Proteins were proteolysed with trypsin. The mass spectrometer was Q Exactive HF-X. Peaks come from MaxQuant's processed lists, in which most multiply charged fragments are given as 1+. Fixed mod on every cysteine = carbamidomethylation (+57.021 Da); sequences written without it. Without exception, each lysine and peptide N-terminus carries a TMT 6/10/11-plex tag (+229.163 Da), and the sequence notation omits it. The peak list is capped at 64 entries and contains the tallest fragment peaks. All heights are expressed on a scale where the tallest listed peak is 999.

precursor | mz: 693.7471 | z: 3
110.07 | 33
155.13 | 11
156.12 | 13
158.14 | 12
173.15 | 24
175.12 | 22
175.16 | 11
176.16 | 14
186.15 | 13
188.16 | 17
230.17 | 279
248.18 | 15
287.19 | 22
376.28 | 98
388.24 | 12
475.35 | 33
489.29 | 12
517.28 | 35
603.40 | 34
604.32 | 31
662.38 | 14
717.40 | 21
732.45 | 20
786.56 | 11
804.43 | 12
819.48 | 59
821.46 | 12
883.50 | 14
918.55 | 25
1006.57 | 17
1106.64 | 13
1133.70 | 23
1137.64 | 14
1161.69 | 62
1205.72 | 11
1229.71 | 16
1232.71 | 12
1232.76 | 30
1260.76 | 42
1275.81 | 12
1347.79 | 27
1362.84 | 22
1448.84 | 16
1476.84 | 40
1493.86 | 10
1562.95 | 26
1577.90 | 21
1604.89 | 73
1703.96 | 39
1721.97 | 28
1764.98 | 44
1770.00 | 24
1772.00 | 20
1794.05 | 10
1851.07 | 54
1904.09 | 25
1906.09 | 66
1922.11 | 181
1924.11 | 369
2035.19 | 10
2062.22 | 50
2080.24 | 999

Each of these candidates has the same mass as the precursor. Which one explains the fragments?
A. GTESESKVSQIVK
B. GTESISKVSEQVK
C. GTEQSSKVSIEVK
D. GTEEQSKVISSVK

B (GTESISKVSEQVK). Count of matched b and y ions: 9 for A, 21 for B, 8 for C and 8 for D.

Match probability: 99%
Identified fragments: 230.17 [whole tag] | 287.19 [b1] | 376.28 [y1] | 388.24 [b2] | 475.35 [y2] | 489.29 [a3] | 517.28 [b3] | 603.40 [y3] | 604.32 [b4] | 717.40 [b5] | 732.45 [y4] | 804.43 [b6] | 819.48 [y5] | 918.55 [y6] | 1133.70 [a7] | 1161.69 [b7] | 1232.76 [a8] | 1260.76 [b8] | 1275.81 [y7] | 1347.79 [b9] | 1362.84 [y8] | 1448.84 [a10] | 1476.84 [b10] | 1562.95 [y10] | 1604.89 [b11] | 1703.96 [b12]